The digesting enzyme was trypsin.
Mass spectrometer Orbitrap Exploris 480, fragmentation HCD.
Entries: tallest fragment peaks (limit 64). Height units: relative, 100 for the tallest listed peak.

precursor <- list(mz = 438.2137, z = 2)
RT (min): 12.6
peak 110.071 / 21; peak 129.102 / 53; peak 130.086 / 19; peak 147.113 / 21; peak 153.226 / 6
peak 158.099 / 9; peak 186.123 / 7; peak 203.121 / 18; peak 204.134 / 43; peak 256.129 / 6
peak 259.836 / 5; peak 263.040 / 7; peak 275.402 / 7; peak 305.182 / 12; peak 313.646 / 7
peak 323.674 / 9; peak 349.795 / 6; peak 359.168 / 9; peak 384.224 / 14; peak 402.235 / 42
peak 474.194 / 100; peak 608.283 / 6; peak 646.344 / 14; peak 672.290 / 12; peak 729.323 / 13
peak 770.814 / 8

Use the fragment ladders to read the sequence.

With m/z 438.2137 and charge 2+, the precursor has a neutral mass of 874.413 Da.

From the C-terminus, the y series, with water plus one proton (19.018) as its origin:
y1 147.113: +128.095 = K
y2 204.134: +57.021 = G
y3 305.182: +101.048 = T
y4 402.235: +97.053 = P
Last y ion to whole peptide (MH+): 473.19 = a stretch that the mass alone does not identify

b series | from N-terminus | start H+ (1.007):
b? 359.168: +358.161 = a stretch that the mass alone does not identify
b? 474.194: +115.026 = D
b? 672.290: +198.096 = a gap that fits P + T (order open)
Between the last b ion and the whole peptide (MH+ - H2O): 185.12 = a gap that fits G + K (order open)

Putting the steps together: [358.161]DPTGK. This is not a full sequence.

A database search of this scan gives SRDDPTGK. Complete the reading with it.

The gap of 358.161 is SRD, calculated 358.160.
The whole peptide comes to 874.414 Da, against 874.413 measured.

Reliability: 99%
Explained peaks:
b4	474.194
y1-H2O	129.102
y2	204.134
y4	402.235
y1	147.113
y1-NH3	130.086
y4-H2O	384.224
b6	672.290
y3	305.182
b3	359.168
y2-H2O	186.123
int PTG	256.129